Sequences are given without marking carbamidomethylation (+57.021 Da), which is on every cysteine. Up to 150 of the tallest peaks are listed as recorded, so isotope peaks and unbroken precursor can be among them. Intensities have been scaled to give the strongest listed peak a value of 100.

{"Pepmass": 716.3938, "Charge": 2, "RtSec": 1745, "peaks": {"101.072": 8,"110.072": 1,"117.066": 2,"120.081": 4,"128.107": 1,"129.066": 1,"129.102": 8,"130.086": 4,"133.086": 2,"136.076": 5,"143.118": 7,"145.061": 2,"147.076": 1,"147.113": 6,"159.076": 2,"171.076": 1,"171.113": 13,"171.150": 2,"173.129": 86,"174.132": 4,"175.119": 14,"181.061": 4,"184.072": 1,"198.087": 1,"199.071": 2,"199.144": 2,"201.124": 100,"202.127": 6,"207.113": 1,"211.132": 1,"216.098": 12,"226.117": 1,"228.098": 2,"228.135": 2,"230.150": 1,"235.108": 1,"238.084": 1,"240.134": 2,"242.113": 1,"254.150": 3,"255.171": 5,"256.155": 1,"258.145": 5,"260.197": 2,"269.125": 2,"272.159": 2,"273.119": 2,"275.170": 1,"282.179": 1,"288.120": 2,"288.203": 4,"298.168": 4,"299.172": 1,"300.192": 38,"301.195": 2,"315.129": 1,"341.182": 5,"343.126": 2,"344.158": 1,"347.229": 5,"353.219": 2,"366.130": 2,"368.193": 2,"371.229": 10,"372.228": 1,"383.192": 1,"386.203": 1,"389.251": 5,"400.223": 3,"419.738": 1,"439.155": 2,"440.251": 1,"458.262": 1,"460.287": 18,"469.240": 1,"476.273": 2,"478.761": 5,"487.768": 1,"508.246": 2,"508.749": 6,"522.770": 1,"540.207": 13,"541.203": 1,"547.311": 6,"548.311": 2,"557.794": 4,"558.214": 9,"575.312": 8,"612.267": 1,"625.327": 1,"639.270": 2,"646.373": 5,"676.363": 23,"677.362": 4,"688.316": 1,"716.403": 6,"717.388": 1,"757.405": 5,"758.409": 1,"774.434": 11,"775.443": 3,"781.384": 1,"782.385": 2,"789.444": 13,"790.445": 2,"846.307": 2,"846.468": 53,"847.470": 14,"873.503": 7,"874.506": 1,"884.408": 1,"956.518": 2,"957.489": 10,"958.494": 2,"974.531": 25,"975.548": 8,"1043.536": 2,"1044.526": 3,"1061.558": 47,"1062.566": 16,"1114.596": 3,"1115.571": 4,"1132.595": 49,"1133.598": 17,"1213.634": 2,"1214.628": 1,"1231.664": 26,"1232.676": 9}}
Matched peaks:
ion	m/z
imm(Q)	101.07
internal VA-28	143.12
internal AS	159.08
internal VA	171.11
internal VV-28	171.15
a2	173.13
a2 13C	174.13
y1	175.12
internal SQ-18	198.09
internal VV	199.14
b2	201.12
b2 13C	202.13
internal SQ	216.10
internal VAS-18	240.13
internal GLT-18	254.15
internal VAS	258.15
internal GLT	272.16
internal SQG	273.12
b3-18	282.18
internal TDA	288.12
y2	288.20
internal QGL	299.17
b3	300.19
b3 13C	301.20
internal ASQG	344.16
b4-18	353.22
b4	371.23
internal VASQ	386.20
y3	389.25
b5-18	440.25
b5	458.26
y4	460.29
y9-18^2	478.76
y9^2	487.77
y10-17^2	522.77
y11-18^2	557.79
y5	575.31
b7-18	625.33
y6	676.36
y6 13C	677.36
y7	789.44
y7 13C	790.45
y8	846.47
y8 13C	847.47
y9-18	956.52
y9	974.53
b11	1043.54
y10-17	1044.53
y10	1061.56
y10 13C	1062.57
y11-17	1115.57
y11	1132.60
y11 13C	1133.60
y12	1231.66
y12 13C	1232.68
Peptide call: TVVASQGLTDATLR (99%)
Modified residues: none
Molecular formula: C60H106N18O22
Theoretical neutral mass: 1430.7729 Da
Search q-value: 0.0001
Protein: Water stress and hypersensitive response domain-containing protein (MXAN_1312, Q1DCQ4)
Organism: Myxococcus xanthus

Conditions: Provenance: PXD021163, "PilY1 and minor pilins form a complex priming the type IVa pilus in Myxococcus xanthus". The analysed material came from Myxococcus xanthus DK 1622. Conditions of this sample: strain: DK1622 derivative. Proteolytic enzyme: trypsin. Recorded on Q Exactive.